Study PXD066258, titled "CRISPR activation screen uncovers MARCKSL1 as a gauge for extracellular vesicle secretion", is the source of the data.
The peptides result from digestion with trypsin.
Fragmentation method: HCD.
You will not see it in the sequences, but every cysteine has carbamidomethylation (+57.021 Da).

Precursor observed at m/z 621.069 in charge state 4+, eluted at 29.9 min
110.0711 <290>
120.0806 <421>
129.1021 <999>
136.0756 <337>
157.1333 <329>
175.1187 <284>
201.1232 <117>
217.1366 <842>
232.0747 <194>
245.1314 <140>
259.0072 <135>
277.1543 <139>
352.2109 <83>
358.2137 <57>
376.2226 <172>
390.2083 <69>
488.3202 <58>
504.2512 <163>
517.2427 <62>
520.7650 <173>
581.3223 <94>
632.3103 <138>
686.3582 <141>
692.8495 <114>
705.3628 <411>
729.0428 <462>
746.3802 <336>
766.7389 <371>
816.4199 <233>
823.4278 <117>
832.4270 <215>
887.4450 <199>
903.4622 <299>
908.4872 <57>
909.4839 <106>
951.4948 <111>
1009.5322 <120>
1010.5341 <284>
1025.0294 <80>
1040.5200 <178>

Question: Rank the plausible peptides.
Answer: MLSTFKELFSEKHASLQNSQR
Estimated probability: 0.99

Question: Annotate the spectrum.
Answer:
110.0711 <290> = imm. H
120.0806 <421> = imm. F
129.1021 <999> = unknown
136.0756 <337> = unknown
157.1333 <329> = unknown
175.1187 <284> = y1
201.1232 <117> = internal LS
217.1366 <842> = a2
232.0747 <194> = unknown
245.1314 <140> = b2
259.0072 <135> = unknown
277.1543 <139> = unknown
352.2109 <83> = unknown
358.2137 <57> = unknown
376.2226 <172> = unknown
390.2083 <69> = y3
488.3202 <58> = unknown
504.2512 <163> = y4
517.2427 <62> = unknown
520.7650 <173> = y9^2
581.3223 <94> = unknown
632.3103 <138> = y5
686.3582 <141> = unknown
692.8495 <114> = y12^2
705.3628 <411> = unknown
729.0428 <462> = unknown
746.3802 <336> = y19^3
766.7389 <371> = unknown
816.4199 <233> = b14-H2O^2
823.4278 <117> = unknown
832.4270 <215> = y7
887.4450 <199> = y15^2
903.4622 <299> = y8
908.4872 <57> = unknown
909.4839 <106> = unknown
951.4948 <111> = y16^2
1009.5322 <120> = unknown
1010.5341 <284> = unknown
1025.0294 <80> = y17^2
1040.5200 <178> = y9